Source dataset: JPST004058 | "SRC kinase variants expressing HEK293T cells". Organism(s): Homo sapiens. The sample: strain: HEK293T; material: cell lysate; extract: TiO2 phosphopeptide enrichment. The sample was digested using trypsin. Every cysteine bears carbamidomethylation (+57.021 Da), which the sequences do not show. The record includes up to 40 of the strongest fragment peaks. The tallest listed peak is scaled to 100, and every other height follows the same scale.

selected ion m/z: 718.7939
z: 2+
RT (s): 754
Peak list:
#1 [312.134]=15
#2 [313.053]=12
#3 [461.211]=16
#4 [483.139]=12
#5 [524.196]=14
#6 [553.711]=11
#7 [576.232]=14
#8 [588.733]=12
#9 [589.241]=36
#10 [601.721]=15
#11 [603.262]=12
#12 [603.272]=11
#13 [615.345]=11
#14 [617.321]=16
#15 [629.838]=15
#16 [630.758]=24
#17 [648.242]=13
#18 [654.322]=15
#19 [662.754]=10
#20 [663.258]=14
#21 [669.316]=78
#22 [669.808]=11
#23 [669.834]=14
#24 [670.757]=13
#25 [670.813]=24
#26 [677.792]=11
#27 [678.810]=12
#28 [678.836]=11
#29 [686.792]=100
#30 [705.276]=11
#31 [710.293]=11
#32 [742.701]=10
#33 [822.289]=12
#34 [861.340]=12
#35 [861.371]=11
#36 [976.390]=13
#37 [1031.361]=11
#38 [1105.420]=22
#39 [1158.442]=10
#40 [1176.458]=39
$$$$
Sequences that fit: {"LM[Oxidation]AEDEEGY[Phospho]RK": "99%"}
Formula: C56H90N15O25PS | Mass error: +2.9 ppm | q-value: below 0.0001 | Measured neutral mass: 1435.573 Da
What each peak is: 461.211 b4+ | 576.232 b5+ | 588.733 y9++ | 603.262 y4+ | 669.808 precursor-H3PO4++ | 686.792 precursor-CH4SO++ | 705.276 b6+ | 710.293 precursor-NH3++ | 861.340 y6+ | 976.390 y7+ | 1105.420 y8+ | 1158.442 y9-H2O+ | 1176.458 y9+